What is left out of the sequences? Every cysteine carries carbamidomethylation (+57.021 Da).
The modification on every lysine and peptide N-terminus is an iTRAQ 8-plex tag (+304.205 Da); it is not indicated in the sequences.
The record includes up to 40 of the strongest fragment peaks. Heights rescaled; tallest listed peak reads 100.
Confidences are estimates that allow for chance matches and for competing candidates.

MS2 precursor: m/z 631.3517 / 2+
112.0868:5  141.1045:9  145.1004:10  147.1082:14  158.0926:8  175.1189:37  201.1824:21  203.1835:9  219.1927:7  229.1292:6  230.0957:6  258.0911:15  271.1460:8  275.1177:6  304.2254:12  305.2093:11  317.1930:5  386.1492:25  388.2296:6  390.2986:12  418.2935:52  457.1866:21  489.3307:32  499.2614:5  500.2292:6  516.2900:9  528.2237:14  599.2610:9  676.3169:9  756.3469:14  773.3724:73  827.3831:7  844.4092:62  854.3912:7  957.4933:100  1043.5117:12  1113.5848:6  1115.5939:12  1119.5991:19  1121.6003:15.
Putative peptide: LAPCQAAAR (99%)
Modified residues: only the fixed ones
Calculated monoisotopic mass: 1260.6915 Da
Matched intensity: 60%
Backbone bonds with an ion: 7 of 8
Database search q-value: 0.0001
Observed mass: 1260.689 Da
Ions assigned: y1 = 175.1189, y3 = 317.1930, y4 = 388.2296, y5 = 516.2900, y6 = 676.3169, y7 = 773.3724, y8 = 844.4092, b1 = 418.2935, b2 = 489.3307, y1-NH3 = 158.0926, y2-NH3 = 229.1292, y5-NH3 = 499.2614, y7-NH3 = 756.3469, y8-NH3 = 827.3831, a1 = 390.2986, int(PC-CO) = 230.0957, int(PC) = 258.0911, int(PCQ) = 386.1492, int(APCQ) = 457.1866, int(PCQAA) = 528.2237, int(PCQAAA) = 599.2610, imm R-NH3 = 112.0868

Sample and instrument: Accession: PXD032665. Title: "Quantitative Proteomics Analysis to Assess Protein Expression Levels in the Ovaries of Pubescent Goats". Organism: Capra hircus. Experimental condition: strain: Anhui white goat; material: ovary; itraq mix: prepubertal and pubertal ovaries. The protein sample was treated with trypsin for digestion. Source instrument: Q Exactive HF.